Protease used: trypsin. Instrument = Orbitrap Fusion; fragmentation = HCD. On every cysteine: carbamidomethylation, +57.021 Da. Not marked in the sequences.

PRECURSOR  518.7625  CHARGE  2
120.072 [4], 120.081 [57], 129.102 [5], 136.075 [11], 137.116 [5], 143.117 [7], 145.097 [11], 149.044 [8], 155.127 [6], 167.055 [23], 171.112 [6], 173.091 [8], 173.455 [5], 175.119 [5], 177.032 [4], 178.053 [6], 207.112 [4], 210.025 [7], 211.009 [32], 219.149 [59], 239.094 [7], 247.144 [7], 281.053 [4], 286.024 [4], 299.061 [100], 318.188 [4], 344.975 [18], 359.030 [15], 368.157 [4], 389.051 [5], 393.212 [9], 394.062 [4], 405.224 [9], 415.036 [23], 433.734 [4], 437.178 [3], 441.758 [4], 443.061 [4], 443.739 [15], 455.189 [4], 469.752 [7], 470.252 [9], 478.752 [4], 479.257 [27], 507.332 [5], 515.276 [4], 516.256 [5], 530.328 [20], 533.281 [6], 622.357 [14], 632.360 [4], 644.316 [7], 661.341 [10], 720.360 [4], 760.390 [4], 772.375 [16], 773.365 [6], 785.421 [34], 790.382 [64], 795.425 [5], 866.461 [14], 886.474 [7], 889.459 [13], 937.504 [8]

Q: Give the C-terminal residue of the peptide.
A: That is lysine (K).

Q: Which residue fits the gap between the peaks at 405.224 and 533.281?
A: That is a gap of 128.057, so it matches glutamine (Q) (residue mass 128.059).

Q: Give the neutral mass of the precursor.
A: 1035.510 Da, from (m/z − 1.00728) × 2.

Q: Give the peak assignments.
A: [(155.127, "y1"), (318.188, "y2"), (405.224, "y3"), (533.281, "y4"), (661.341, "y5"), (790.382, "y6"), (889.459, "y7"), (247.144, "b2"), (137.116, "y1-18"), (515.276, "y4-18"), (516.256, "y4-17"), (644.316, "y5-17"), (772.375, "y6-18"), (773.365, "y6-17"), (219.149, "a2"), (120.081, "F immonium"), (136.075, "Y immonium")]

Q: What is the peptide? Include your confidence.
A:
  FVEQQSYK[+8.0142] 99%

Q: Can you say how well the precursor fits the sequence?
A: A theoretical m/z of 518.7631 puts the error at -1.2 ppm.

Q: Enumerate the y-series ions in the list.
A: y1, y2, y3, y4, y5, y6 and y7.